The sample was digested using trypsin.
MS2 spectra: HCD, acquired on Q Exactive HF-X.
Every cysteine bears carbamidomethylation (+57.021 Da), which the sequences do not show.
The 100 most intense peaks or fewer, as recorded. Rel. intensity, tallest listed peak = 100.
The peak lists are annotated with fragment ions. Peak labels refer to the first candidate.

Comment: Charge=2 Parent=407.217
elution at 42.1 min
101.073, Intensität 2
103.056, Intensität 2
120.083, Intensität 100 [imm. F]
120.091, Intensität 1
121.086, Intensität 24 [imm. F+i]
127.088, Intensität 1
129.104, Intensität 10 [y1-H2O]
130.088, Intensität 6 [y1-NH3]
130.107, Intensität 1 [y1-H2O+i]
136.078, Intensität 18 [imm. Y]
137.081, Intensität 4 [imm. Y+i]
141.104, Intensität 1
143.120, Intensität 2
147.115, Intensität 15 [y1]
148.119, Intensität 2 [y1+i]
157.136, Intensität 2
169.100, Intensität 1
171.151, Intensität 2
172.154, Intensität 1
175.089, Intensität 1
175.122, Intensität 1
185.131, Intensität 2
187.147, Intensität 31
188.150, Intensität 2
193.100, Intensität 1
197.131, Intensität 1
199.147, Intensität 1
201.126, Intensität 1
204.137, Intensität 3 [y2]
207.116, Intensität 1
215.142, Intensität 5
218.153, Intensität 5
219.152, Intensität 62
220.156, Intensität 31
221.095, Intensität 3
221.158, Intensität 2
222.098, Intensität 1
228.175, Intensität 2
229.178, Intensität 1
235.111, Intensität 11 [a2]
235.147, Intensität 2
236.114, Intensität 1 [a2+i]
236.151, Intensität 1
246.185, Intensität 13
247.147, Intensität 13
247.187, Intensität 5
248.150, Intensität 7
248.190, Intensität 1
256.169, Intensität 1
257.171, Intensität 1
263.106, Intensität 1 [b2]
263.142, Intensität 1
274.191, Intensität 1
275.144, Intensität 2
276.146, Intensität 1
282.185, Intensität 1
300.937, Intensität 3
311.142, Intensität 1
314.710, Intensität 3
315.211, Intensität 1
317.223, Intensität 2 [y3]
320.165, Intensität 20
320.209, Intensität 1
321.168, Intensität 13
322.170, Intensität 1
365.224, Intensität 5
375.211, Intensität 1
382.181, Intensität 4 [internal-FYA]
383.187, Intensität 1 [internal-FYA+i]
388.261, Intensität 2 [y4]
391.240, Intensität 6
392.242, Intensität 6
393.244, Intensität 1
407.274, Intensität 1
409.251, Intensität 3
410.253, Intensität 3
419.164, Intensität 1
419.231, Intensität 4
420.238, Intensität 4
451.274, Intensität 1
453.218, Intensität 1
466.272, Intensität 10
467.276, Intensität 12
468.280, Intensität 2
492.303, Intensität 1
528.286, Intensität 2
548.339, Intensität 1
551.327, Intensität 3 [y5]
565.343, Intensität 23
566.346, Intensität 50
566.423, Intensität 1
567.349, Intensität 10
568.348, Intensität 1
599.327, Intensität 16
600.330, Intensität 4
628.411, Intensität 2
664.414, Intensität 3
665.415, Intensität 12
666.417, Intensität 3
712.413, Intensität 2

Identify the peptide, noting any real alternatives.
DFYAIGK, probability 95%
Another precursor seems to contribute: FVVGYVK (2+, m/z 406.25): y2 246.185, b2 247.147, y3 409.251, y4 466.272, y5 565.343, y6 664.414